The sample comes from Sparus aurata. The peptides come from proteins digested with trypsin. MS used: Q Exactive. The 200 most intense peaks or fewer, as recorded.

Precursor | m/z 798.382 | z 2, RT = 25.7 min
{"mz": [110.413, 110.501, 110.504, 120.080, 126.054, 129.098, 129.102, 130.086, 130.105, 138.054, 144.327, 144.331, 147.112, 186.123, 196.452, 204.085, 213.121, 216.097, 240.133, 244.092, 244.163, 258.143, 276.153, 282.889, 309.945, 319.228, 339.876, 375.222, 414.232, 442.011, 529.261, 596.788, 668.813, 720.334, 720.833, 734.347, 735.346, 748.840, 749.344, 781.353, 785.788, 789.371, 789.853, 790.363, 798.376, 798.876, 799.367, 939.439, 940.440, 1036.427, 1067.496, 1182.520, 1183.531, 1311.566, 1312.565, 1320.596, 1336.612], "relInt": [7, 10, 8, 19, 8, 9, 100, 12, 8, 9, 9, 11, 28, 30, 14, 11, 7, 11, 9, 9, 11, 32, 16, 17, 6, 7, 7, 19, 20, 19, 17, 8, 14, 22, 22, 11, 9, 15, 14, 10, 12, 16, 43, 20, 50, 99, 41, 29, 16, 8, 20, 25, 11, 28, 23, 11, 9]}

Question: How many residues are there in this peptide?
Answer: 14 residues in total.

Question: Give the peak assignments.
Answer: 120.080 (F immonium), 129.102 (a2+), 130.086 (y1-NH3+), 130.105 (a2+ iso1), 147.112 (y1+), 186.123 (int GK), 216.097 (int QS), 244.092 (int DQ), 258.143 (y2-H2O+), 276.153 (y2+), 375.222 (y3+), 414.232 (b4+), 529.261 (b5+), 720.334 (y12++), 720.833 (y12++ iso1), 748.840 (y13++), 749.344 (y13++ iso1), 789.371 (p-H2O++), 789.853 (p-NH3++), 798.376 (p++), 939.439 (y8+), 940.440 (y8+ iso1), 1067.496 (y9+), 1182.520 (y10+), 1183.531 (y10+ iso1), 1311.566 (y11+), 1312.565 (y11+ iso1), 1320.596 (b12+)

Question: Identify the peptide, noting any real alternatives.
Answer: VGKEDQSSNEFVEK
Certainty: 99%
Also possible: none in contention

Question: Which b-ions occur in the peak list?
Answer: b4, b5 and b12.

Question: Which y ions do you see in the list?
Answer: y1, y2, y3, y8, y9, y10, y11, y12 and y13.